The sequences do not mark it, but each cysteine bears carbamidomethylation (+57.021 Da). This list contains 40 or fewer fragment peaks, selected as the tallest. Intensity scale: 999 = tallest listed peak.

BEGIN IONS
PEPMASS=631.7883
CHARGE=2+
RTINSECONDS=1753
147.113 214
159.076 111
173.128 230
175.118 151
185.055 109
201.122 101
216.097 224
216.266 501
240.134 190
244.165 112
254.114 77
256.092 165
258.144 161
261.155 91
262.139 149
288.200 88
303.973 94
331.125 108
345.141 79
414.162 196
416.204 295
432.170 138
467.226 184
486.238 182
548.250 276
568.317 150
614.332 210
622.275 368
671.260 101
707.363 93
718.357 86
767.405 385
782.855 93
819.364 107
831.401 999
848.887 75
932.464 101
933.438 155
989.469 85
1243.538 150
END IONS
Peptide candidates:
1. DSAGTP(ox)GLPM(ox)ER 0.65
2. DSAGTP(ox)GLP(ox)MER 0.25
Positional isomers that this scan does not fully resolve.
Peak labels (first sequence): 831.401 is y7; 767.405 is y7-64; 416.204 is y7^2+; 548.250 is y4; 216.097 is int. SAG; 414.162 is b5-18; 486.238 is y9-18^2+; 256.092 is b3-18; 175.118 is y1; 432.170 is b5; 185.055 is b2-18; 331.125 is b4; 718.357 is y6; 989.469 is y9

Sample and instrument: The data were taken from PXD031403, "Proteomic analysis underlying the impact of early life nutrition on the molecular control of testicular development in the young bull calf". The sample material stems from Bos taurus. Experimental condition: material: testes parenchyma. Proteins were cut into peptides with trypsin. Note that the data were acquired on Q Exactive with HCD fragmentation.